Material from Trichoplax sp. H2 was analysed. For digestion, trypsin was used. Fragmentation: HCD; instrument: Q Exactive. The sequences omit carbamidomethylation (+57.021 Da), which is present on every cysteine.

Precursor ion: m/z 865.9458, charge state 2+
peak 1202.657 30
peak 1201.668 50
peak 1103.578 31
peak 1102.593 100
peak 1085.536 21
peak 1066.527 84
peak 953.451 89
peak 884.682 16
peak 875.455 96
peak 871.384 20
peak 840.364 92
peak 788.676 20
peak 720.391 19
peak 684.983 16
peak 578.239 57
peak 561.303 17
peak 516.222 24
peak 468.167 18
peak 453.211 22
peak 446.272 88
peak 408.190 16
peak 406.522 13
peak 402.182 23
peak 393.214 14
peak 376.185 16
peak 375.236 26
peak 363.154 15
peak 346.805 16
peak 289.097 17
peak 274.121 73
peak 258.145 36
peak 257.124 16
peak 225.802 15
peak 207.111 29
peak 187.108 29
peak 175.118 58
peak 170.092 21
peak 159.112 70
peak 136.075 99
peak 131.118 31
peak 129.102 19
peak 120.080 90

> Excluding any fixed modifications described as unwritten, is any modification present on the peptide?
No.

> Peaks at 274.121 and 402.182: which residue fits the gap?
The two peaks differ by 128.061; this matches glutamine (Q), residue mass 128.059.

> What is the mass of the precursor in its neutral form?
That works out to 1729.877 Da: (m/z − 1.00728) × 2.

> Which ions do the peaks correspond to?
  175.118 y1 +R
  375.236 y3 +SI
  446.272 y4 +A
  561.303 y5 +D
  875.455 y8 +NSL
  1102.593 y10 +NI
  1201.668 y11 +V
  274.121 b2 +IC
  402.182 b3 +Q
  720.391 y13-H2O 2+
  953.451 b8-NH3
  516.222 CQQV internal

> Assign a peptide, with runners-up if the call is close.
ICQQVNINSLDASIR
Confidence: confident, 99%
Could also be: -

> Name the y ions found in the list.
y1, y3, y4, y5, y8, y10 and y11.

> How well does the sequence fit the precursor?
The error is -0.6 ppm relative to the theoretical m/z of 865.9463.

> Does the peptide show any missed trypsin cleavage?
There are none.

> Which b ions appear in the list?
b2 and b3.